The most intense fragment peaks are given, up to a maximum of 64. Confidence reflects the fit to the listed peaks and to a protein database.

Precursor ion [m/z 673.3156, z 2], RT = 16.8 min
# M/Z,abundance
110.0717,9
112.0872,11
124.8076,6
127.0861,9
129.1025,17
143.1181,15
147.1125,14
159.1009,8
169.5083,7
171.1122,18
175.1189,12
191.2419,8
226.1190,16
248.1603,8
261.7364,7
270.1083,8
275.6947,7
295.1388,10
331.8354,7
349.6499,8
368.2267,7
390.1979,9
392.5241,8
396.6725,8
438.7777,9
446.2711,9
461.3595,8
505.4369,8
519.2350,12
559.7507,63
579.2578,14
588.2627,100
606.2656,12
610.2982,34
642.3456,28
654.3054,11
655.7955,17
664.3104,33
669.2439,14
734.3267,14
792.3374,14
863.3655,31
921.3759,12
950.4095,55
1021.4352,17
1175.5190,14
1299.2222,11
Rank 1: GLGPASEQSENEK, probability 99%
PTMs: none
Chemical formula: C54H88N16O24
Calculated mass: 1344.6157 Da
Bonds covered: 10 of 12
Precursor neutral mass: 1344.617 Da
Residues whose order the peaks leave open: G1-L2, N11-E12
Peak identities:
mz,ion
129.1025,y1-H2O
143.1181,a2
147.1125,y1
171.1122,b2
226.1190,internal-GPA
390.1979,y3
519.2350,y4
559.7507,y10++
579.2578,y11-H2O++
588.2627,y11++
606.2656,y5
664.3104,precursor-H2O++
734.3267,y6
863.3655,y7
950.4095,y8
1021.4352,y9
1175.5190,y11

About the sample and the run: Species of origin: Homo sapiens. Experimental condition: strain: U2OS; treatment: hydroxyurea; time: 24 h; extract: His10-SUMO-2 conjugate purification (denaturing). Protein cleavage by trypsin. Fragmentation: HCD.